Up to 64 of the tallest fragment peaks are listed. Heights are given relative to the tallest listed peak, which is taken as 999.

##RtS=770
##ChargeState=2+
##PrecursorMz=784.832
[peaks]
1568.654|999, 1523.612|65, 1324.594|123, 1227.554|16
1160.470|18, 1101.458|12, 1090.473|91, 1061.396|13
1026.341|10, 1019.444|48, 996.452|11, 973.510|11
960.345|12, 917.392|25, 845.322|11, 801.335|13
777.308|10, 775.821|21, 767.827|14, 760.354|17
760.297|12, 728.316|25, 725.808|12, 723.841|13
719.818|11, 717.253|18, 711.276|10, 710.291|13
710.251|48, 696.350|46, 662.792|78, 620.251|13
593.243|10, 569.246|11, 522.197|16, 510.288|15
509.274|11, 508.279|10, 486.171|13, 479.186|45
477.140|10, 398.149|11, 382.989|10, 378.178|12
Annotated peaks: -
Best candidate: none found
Observed mass: 1567.649 Da

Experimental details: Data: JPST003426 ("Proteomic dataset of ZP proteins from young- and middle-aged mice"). Sample organism: Mus musculus. Conditions of this sample: material: zona pellucida from MII oocytes. Proteins were proteolysed with trypsin.